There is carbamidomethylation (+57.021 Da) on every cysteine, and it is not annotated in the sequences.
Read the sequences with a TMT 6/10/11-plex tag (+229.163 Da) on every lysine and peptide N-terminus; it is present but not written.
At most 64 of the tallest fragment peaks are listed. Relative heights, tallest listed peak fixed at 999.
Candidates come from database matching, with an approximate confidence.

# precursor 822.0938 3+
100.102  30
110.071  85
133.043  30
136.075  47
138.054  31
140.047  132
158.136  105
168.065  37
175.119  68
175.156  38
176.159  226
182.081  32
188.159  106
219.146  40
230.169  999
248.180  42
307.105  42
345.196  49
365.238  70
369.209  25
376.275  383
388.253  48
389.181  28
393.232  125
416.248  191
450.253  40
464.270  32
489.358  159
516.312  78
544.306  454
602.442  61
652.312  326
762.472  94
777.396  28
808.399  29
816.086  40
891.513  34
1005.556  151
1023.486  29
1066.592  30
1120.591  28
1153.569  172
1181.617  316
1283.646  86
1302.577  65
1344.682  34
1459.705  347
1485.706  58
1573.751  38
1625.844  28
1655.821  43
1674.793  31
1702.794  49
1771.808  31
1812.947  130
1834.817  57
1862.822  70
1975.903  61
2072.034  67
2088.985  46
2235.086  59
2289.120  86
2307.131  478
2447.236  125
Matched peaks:
y1 +K	376.275
y2 +L	489.358
y3 +L	602.442
y4 +C	762.472
y5 +E	891.513
y6 +N	1005.556
y7 +D	1120.591
y8 +Y	1283.646
y11 +GKD	1812.947
y14 +GSD	2072.034
b1 +Y	393.232
b2 +G	450.253
b4 +SD	652.312
b6 +GK	1066.592
b7 +D	1181.617
b8 +Y	1344.682
b9 +D	1459.705
b10 +N	1573.751
b11 +E	1702.794
b12 +C	1862.822
b13 +L	1975.903
b14 +L	2088.985
a1	365.238
a11	1674.793
a12	1834.817
parent-H2O+++	816.086
immonium C(cam)	133.043
immonium Y	136.075
cleaved tag	230.169
Putative IDs: {"YGSDGKDYDNECLLK": 0.99}
Chemical formula: C99[13C]12H173N22[15N]3O35S
Calculated monoisotopic mass: 2463.2560 Da
Precursor error: +1.4 ppm
Matched intensity: 56%

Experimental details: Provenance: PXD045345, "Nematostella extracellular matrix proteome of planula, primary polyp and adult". Biological source: Nematostella vectensis. Conditions of this sample: material: decellularized mesoglea (extracellular matrix). Proteins were subjected to digestion with trypsin. MS/MS acquired on Q Exactive.